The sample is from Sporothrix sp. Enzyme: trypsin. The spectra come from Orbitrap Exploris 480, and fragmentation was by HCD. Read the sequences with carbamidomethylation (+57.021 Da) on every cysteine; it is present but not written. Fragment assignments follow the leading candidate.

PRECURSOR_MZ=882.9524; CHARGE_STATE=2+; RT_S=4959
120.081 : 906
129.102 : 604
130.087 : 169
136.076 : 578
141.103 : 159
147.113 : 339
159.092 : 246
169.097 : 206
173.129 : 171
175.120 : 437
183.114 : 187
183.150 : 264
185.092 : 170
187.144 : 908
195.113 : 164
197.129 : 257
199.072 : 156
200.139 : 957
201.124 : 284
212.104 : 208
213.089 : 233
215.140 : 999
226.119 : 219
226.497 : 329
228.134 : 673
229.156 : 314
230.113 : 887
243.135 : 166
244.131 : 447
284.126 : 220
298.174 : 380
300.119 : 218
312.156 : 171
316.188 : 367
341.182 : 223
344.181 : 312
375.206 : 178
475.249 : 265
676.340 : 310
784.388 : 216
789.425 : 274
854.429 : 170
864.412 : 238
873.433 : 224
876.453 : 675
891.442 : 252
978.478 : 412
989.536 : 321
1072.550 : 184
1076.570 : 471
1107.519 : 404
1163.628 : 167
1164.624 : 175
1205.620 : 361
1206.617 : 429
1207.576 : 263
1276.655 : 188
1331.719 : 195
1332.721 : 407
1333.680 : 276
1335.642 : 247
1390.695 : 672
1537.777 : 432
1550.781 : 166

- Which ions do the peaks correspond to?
  175.120 is y1 +R, 676.340 is y7, 789.425 is y8 +L, 876.453 is y9 +S, 989.536 is y10 +L, 1076.570 is y11 +S, 1205.620 is y12 +E, 1276.655 is y13 +A, 1333.680 is y14 +G, 1390.695 is y15 +G, 1537.777 is y16 +F, 228.134 is b2 +NI, 375.206 is b3 +F, 1072.550 is b11-NH3, 200.139 is a2, 212.104 is internal ASA-H2O, 230.113 is internal ASA, 120.081 is imm. F, 1206.617 is y12 isotope

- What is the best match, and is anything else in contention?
  NIFGGAESLSLNASAGTR 99%

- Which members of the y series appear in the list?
  y1, y7, y8, y9, y10, y11, y12, y13, y14, y15 and y16.

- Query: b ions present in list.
  b2 and b3.